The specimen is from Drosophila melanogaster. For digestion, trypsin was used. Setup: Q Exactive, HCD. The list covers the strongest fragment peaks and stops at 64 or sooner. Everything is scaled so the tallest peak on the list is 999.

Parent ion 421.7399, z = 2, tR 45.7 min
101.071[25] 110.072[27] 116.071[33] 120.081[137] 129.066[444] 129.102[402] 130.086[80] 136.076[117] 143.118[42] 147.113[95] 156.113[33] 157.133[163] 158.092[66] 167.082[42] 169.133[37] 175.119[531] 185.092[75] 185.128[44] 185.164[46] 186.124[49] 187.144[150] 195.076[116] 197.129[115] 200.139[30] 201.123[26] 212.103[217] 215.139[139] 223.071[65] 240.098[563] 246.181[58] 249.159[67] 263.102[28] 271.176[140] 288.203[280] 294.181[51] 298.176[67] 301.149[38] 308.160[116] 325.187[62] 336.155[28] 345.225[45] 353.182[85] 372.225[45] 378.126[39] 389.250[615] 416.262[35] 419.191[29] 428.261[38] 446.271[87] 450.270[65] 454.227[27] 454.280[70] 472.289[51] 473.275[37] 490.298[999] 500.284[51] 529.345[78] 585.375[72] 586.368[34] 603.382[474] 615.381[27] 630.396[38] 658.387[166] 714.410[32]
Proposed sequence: (-17.03)-QQLTTLR (98%)
Mods: cyclisation to pyroglutamate on the N-terminus; Calculated mass: 841.4658 Da; Precursor mass error: -0.6 ppm; Intensity explained: 60%; Bonds covered: 5 of 6; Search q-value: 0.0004; Neutral mass: 841.465 Da; Stretches of unproven order: Q1-Q2
Fragment matches:
Imm-Q: 101.071
y1-NH3: 158.092
y1: 175.119
internal LT-CO: 187.144
internal LT-H2O: 197.129
a2: 212.103
internal LT: 215.139
b2-NH3: 223.071
b2: 240.098
y2-NH3: 271.176
y2: 288.203
a3: 325.187
b3-NH3: 336.155
b3: 353.182
y3-NH3: 372.225
y3: 389.250
b4: 454.227
y4-H2O: 472.289
y4-NH3: 473.275
y4: 490.298
y5-H2O: 585.375
y5: 603.382
y6-NH3: 714.410